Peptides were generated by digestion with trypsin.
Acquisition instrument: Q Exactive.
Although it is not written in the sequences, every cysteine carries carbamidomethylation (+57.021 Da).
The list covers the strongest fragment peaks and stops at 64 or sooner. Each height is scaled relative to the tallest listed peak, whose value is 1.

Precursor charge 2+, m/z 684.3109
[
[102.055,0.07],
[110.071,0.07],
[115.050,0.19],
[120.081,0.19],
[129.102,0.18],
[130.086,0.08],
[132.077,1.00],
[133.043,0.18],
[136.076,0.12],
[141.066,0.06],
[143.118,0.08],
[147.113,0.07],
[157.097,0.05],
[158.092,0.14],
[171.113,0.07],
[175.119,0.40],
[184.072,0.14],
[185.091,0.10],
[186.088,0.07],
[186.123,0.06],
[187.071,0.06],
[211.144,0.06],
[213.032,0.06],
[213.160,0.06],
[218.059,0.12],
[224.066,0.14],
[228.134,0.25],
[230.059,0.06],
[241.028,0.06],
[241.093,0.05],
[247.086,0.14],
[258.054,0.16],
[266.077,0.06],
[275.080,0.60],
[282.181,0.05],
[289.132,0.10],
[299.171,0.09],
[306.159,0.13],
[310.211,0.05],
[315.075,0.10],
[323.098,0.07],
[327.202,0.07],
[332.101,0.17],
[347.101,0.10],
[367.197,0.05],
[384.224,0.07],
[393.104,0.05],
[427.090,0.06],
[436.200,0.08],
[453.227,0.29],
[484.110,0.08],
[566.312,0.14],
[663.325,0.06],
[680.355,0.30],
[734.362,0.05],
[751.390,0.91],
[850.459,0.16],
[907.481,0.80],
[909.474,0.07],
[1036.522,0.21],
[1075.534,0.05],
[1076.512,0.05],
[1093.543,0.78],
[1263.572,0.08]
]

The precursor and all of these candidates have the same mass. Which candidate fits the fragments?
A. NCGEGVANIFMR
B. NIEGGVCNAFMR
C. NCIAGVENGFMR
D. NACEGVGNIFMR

Answer: A
Matched b and y ions: 12 for A, 4 for B, 5 for C and 6 for D.

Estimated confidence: very high, 99%
Fragment ions: 175.119 = y1+, 306.159 = y2+, 453.227 = y3+, 566.312 = y4+, 680.355 = y5+, 751.390 = y6+, 850.459 = y7+, 907.481 = y8+, 1036.522 = y9+, 1093.543 = y10+, 275.080 = b2+, 332.101 = b3+, 158.092 = y1-NH3+, 289.132 = y2-NH3+, 436.200 = y3-NH3+, 663.325 = y5-NH3+, 734.362 = y6-NH3+, 1075.534 = y10-H2O+, 1076.512 = y10-NH3+, 258.054 = b2-NH3+, 315.075 = b3-NH3+, 247.086 = a2+, 129.102 = internal-GV-CO, 143.118 = internal-VA-CO, 157.097 = internal-GV, 171.113 = internal-VA, 186.088 = internal-AN, 187.071 = internal-GE, 218.059 = internal-CG, 228.134 = internal-NI, 299.171 = internal-ANI, 347.101 = internal-CGE, 102.055 = immonium E, 120.081 = immonium F, 133.043 = immonium C(cam)